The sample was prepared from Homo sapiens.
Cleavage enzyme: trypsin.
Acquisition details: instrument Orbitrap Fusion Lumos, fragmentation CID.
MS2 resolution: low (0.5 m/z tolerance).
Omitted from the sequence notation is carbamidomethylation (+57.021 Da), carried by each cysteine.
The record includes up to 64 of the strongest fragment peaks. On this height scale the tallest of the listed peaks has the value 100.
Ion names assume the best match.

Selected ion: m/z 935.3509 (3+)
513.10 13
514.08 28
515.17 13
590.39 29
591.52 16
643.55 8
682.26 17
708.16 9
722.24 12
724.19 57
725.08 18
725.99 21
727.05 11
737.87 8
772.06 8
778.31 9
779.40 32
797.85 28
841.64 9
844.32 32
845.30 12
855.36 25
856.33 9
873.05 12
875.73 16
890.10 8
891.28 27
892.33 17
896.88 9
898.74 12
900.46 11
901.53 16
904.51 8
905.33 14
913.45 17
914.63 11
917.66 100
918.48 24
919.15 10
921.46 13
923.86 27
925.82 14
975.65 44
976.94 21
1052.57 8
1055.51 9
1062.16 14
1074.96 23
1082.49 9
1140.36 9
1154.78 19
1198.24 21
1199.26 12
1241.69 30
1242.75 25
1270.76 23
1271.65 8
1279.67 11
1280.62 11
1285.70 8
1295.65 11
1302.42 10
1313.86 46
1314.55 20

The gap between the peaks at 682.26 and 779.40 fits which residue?
Spacing 97.14 -> proline (P), residue mass 97.05.

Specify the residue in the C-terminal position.
C (cysteine).

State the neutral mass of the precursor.
It is 2803.031 Da, since (m/z − 1.00728) × 3 gives that value.

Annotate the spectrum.
643.55 b(10)^2, 682.26 b(5), 779.40 b(6), 855.36 y(8), 856.33 y(8) M+1, 890.10 y(15)^2, 975.65 b(15)^2, 1062.16 y(18)^2, 1140.36 y(19)^2, 1154.78 b(18)^2, 1198.24 b(19)^2, 1241.69 b(20)^2, 1285.70 b(10), 1313.86 b(22)^2

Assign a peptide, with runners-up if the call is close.
TTCYRPSCCVSTCCRPTCSSGSC, probability 99%

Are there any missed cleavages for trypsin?
No.

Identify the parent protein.
Keratin-associated protein 4-2 (KRTAP4-2, Q9BYR5), residues 113 to 135.

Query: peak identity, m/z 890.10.
The ion observed at m/z 890.10 is y(15)^2. It represents the last 15 residues (CVSTCCRPTCSSGSC), charge 2+.

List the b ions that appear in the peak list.
b5, b6, b10, b15, b18, b19, b20 and b22.